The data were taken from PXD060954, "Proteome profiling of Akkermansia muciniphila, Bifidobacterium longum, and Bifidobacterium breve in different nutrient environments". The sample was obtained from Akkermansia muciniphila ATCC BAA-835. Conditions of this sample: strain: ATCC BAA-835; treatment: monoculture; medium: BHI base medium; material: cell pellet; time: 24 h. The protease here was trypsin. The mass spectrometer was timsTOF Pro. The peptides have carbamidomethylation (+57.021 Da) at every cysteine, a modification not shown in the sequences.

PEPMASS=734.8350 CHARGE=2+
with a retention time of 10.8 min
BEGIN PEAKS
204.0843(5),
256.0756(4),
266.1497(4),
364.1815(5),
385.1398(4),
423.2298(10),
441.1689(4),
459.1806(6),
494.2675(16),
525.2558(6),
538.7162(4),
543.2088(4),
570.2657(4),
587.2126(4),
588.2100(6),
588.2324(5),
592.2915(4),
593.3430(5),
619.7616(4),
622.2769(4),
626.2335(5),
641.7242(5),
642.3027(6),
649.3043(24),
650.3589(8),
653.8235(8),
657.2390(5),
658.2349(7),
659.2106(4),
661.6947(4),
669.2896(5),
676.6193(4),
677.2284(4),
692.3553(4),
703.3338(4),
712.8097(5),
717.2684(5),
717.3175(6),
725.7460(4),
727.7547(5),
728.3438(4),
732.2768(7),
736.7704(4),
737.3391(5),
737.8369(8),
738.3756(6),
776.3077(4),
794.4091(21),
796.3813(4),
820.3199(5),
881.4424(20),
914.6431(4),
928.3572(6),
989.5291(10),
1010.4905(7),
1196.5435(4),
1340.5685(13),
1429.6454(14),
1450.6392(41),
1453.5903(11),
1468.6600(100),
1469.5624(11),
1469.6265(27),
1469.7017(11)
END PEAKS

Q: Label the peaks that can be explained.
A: 423.2298 y_3+, 494.2675 y_4+, 593.3430 y_5+, 650.3589 y_6+, 794.4091 y_8+, 881.4424 y_9+, 1010.4905 y_10+, 570.2657 y_11++, 1196.5435 y_12+, 649.3043 y_13++, 459.1806 b_5+, 588.2324 b_6+, 732.2768 b_8+, 441.1689 b_5-H2O+, 657.2390 b_7-H2O+, 658.2349 b_7-NH3+, 1468.6600 prec+

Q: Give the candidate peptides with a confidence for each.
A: GNTGEESGSGVAFTR (confident)

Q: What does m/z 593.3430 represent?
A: Ion: y_5+. m/z: 593.3430. Corresponds to the last 5 residues (VAFTR), charge 1+.